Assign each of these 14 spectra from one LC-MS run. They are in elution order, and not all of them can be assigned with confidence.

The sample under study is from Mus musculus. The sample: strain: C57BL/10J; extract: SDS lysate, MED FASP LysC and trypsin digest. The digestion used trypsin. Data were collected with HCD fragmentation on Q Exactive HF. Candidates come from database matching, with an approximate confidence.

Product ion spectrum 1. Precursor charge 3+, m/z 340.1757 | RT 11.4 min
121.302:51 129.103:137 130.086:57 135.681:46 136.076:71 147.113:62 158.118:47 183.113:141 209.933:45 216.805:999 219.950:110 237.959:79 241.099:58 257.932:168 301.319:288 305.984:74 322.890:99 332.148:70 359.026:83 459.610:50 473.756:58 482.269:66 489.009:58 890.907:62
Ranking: unknown

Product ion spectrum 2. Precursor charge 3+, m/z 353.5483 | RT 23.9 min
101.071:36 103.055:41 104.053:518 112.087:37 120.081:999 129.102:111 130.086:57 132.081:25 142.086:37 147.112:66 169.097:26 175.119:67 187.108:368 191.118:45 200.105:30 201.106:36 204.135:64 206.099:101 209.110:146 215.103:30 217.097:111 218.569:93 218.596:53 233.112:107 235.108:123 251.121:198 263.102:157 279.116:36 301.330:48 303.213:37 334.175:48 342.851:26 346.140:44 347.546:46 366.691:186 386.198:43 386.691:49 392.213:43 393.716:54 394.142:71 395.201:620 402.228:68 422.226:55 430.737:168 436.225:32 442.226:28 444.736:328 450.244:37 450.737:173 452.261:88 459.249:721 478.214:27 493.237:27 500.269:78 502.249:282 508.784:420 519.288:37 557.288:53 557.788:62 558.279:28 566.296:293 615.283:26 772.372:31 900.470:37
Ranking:
- QAIRVVSTGK	toss-up, 55%
Annotation: y1 (147.112); y2 (204.135); y4 (392.213); b2 (200.105); y1-18 (129.102); y1-17 (130.086); y2-17 (187.108); b4-17 (452.261); a1 (101.071); precursor-18^3 (347.546); imm R-17 (112.087)

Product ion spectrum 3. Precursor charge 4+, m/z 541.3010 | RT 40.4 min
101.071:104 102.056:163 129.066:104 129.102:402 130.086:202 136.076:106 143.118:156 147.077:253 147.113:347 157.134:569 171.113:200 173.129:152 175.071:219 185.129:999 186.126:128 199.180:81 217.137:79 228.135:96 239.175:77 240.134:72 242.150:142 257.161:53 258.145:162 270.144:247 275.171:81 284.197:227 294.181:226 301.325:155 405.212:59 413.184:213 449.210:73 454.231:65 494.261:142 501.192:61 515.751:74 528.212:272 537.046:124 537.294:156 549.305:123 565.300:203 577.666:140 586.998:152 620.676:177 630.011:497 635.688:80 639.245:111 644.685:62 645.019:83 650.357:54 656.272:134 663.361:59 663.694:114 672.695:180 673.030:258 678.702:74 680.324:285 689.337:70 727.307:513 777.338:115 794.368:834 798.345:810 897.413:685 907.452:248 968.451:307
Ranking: no confident match
Part of the spectrum fits: SSINDAAEFK, 2+, precursor 541.26. Ions: y1 (147.113); b2 (175.071); y2 (294.181); y4 (494.261); y5 (565.300); y6 (680.324); y7 (794.368); y8 (907.452)

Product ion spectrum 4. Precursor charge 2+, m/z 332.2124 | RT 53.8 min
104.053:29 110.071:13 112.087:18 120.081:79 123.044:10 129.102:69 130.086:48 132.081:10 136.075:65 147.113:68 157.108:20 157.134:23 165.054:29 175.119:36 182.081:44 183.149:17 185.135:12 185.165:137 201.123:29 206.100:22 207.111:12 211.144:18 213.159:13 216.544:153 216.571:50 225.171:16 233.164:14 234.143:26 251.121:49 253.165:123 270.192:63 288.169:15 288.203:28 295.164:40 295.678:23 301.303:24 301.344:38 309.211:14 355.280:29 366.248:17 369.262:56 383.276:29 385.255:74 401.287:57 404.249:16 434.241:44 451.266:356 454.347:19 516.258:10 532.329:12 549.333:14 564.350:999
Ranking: none found

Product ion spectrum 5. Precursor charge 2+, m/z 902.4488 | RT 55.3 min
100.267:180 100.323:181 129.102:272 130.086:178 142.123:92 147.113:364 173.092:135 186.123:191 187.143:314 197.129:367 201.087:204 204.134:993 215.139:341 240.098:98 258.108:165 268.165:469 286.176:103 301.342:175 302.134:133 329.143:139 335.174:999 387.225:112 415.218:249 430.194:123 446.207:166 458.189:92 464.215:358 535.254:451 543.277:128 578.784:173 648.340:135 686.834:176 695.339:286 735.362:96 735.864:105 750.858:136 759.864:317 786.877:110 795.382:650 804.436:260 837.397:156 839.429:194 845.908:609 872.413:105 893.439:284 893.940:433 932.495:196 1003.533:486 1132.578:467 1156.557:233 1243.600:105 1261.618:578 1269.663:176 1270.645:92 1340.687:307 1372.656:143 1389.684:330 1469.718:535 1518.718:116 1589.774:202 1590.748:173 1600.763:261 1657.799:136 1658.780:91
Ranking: none found

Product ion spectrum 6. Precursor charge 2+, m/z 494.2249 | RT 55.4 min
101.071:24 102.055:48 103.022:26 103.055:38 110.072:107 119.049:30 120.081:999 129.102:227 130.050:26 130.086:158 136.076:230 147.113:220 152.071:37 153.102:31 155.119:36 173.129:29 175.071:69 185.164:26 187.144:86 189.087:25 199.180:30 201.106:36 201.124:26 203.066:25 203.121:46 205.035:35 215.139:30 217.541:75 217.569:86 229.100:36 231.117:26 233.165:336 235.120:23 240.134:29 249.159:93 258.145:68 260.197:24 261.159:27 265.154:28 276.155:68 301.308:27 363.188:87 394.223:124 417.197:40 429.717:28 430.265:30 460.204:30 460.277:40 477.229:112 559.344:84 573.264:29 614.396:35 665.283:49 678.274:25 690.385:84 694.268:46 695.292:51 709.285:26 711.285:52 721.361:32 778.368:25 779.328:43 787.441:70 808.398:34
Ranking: unknown

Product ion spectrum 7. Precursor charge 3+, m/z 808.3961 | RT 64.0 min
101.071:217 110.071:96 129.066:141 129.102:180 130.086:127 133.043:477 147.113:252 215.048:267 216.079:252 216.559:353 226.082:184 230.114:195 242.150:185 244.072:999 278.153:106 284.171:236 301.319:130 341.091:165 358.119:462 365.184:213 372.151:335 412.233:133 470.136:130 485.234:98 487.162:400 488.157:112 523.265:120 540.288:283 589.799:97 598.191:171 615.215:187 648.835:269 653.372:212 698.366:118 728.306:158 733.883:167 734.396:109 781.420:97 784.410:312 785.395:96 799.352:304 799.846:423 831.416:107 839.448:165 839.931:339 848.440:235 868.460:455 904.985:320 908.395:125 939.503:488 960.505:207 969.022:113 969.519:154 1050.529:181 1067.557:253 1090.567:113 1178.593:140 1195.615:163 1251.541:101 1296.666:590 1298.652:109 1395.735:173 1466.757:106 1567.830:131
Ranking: no peptide assigned

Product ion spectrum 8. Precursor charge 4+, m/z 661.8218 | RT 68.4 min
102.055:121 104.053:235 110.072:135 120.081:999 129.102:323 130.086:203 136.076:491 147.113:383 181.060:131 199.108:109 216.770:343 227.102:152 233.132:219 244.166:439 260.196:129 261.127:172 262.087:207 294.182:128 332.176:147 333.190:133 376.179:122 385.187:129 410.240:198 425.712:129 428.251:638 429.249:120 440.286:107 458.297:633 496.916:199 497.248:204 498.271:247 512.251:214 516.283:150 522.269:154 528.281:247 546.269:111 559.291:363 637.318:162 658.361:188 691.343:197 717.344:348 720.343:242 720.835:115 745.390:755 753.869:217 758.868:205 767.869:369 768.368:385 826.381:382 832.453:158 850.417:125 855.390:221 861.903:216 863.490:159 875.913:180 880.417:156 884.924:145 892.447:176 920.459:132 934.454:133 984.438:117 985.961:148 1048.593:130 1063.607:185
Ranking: unidentified

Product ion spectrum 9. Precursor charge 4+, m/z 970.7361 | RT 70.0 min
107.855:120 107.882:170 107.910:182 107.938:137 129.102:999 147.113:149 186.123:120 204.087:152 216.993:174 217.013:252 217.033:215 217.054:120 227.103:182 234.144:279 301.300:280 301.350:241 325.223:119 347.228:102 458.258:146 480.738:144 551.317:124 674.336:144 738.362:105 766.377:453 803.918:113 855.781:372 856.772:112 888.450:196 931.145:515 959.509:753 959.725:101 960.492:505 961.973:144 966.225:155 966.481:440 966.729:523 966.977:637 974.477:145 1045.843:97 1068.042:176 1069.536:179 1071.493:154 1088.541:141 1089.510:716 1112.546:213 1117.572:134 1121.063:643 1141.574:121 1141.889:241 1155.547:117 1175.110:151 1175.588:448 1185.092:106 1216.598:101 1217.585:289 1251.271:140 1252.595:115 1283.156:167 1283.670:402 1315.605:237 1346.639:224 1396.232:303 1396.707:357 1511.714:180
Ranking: unassigned

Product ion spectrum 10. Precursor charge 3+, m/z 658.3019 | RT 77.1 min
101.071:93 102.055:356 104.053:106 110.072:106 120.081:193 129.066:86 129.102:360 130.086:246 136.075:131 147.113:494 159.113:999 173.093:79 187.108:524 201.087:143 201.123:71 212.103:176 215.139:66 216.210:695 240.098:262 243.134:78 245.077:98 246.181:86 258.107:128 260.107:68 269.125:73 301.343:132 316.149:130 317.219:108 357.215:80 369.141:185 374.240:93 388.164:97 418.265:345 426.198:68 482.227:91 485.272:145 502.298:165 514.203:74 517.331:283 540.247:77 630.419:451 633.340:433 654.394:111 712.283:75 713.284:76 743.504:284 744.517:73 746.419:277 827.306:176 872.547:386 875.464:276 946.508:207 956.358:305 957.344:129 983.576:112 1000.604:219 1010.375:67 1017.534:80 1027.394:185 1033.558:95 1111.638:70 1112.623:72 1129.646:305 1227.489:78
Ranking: none found

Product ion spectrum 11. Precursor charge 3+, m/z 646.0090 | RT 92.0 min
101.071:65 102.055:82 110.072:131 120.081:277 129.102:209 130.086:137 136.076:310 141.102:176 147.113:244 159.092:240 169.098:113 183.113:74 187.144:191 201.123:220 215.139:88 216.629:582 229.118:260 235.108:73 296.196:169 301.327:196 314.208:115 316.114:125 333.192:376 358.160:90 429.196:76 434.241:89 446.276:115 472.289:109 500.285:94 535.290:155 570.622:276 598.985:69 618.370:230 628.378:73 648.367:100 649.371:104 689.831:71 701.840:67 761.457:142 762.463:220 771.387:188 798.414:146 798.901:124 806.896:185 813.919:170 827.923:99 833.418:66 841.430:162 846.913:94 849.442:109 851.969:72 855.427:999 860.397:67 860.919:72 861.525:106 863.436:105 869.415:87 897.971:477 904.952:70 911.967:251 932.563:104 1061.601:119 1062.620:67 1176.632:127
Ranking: not identified
Part of the spectrum fits: IDEAVLITWTK, 2+, precursor 644.86. Ions: y1 (147.113); b2 (229.118); b3 (358.160); b4 (429.196); y3 (434.241); y4 (535.290); y5 (648.367); y6 (761.457)

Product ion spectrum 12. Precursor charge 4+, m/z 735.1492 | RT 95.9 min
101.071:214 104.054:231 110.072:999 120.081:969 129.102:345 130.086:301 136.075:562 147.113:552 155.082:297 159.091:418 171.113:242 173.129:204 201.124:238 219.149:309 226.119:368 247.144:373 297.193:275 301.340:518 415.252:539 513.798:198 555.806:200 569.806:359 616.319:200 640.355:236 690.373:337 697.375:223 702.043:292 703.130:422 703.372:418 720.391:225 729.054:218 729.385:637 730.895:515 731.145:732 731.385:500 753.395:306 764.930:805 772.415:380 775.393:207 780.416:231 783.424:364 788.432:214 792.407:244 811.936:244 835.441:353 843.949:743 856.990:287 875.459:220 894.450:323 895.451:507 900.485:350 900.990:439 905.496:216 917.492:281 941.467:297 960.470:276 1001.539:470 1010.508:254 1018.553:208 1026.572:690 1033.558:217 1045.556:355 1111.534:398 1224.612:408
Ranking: none found

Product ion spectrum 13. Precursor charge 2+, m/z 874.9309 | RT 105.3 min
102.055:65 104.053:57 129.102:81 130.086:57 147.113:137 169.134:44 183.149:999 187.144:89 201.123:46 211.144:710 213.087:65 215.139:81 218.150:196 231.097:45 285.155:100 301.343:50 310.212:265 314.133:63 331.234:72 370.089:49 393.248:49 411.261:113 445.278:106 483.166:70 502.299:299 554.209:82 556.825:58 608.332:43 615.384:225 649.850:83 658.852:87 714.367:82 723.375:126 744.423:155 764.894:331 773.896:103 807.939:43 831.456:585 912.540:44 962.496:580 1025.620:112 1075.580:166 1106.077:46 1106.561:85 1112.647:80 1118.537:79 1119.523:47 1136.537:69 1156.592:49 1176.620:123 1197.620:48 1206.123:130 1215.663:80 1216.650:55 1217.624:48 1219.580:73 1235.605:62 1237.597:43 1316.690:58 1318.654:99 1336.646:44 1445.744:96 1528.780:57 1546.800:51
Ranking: unknown

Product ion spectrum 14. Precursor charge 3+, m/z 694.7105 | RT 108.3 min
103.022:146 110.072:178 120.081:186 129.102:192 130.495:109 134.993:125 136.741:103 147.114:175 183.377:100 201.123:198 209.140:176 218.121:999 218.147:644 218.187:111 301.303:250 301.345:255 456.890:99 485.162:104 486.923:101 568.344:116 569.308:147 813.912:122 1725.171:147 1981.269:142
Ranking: unknown